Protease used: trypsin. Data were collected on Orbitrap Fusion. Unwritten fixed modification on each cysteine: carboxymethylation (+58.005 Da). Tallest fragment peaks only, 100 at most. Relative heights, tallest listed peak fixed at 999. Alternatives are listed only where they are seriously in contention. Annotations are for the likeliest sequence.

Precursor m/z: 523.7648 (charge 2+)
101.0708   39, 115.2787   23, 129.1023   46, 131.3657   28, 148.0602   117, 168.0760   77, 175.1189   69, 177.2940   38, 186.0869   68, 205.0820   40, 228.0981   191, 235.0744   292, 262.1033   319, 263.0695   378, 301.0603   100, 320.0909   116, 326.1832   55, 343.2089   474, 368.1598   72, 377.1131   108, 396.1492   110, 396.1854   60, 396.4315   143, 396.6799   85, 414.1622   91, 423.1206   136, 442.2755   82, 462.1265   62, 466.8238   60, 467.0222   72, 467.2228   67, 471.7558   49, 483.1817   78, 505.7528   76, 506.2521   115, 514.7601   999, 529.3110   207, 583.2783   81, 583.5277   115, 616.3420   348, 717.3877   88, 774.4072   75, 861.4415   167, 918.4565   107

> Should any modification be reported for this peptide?
No modification to report.

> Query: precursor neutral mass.
Take the m/z, subtract 1.00728, multiply what remains by 2, and you get 1045.515 Da.

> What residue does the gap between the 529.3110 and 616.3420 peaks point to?
The step is 87.0310; serine (S) has residue mass 87.0320 and matches it.

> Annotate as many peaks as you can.
175.12 [y1 +R], 343.21 [y3 +PA], 442.28 [y4 +V], 529.31 [y5 +S], 616.34 [y6 +S], 717.39 [y7 +T], 774.41 [y8 +G], 861.44 [y9 +S], 918.46 [y10 +G], 186.09 [b2 +QG], 326.18 [y3-17], 168.08 [b2-18], 414.16 [b5-17], 101.07 [a1], 514.76 [precursor-18^2+]

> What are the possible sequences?
QGSGTSSVPAR (prob. 99%)

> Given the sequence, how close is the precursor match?
-0.2 ppm, based on a calculated m/z of 523.7649.

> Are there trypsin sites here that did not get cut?
Zero missed sites.

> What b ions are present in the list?
b2.